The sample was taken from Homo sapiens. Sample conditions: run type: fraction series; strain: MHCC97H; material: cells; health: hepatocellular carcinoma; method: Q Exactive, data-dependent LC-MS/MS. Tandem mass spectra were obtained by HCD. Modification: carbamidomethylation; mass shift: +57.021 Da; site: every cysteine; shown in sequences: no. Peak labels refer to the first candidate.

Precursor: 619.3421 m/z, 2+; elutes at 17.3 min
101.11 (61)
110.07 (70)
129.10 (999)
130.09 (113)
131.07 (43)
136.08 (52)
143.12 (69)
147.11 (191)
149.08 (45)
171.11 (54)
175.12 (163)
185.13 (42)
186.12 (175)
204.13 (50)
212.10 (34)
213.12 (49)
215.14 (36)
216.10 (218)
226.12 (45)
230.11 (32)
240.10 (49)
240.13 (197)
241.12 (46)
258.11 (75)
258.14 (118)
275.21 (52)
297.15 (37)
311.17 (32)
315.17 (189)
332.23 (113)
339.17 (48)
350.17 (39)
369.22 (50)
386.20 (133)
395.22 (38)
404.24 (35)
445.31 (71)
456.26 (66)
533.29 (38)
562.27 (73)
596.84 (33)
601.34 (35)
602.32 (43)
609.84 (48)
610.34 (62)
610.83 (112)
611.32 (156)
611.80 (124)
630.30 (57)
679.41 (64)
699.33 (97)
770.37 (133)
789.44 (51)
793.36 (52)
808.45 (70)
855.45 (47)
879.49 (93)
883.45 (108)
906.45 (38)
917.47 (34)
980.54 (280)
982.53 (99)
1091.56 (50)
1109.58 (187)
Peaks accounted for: y1 at 147.11, y2 at 275.21, y3 at 332.23, y4 at 445.31, y6 at 679.41, y7 at 808.45, y8 at 879.49, y9 at 980.54, y10 at 1109.58, b2 at 258.14, b6 at 630.30, b7 at 793.36, b8 at 906.45, b10 at 1091.56, y1-H2O at 129.10, y1-NH3 at 130.09, b2-H2O at 240.13, b2-NH3 at 241.12, a1 at 101.11, precursor-H2O 2+ at 610.34, precursor-NH3 2+ at 610.83, imm. Y at 136.08
Potential peptides:
1) KETAEAYLGKK (prob. 99%)
Mods: none
Formula: C55H92N14O18
Theoretical neutral mass: 1236.6714 Da
Observed mass: 1236.670 Da
Residues the ladder does not order: none